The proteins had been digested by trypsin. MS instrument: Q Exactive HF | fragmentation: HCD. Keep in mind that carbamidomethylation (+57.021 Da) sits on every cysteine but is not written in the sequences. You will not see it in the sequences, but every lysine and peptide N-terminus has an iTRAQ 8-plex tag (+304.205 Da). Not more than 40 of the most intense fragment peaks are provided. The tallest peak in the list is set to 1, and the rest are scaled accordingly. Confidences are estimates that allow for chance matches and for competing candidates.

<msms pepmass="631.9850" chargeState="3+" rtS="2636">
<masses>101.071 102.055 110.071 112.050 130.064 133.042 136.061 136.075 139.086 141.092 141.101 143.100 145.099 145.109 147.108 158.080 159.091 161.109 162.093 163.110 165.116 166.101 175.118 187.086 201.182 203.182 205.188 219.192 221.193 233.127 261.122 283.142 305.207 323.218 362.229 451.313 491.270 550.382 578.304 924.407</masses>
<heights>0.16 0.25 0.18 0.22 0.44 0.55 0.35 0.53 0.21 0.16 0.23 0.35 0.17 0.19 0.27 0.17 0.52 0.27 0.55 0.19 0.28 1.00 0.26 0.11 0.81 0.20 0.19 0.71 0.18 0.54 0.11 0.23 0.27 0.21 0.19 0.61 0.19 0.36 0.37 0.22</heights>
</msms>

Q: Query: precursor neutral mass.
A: Subtract 1.00728 from the m/z and multiply the result by 3: 1892.933 Da.

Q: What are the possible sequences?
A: GESWCPYCVK (high, 99%)

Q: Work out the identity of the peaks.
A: y1 (451.313), y2 (550.382), b1 (362.229), b2 (491.270), b3 (578.304), b5 (924.407), Imm-E (102.055), Imm-C(cam) (133.042), Imm-Y (136.075), Imm-W (159.091), tag ion (305.207)

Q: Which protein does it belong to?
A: Thioredoxin domain-containing protein 17 (cl, Q9VMQ9), residues 39 to 48.

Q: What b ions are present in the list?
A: b1, b2, b3 and b5.

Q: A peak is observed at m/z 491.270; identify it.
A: The ion b2 accounts for m/z 491.270: the first 2 residues (GE), charge 1+.

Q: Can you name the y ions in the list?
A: y1 and y2.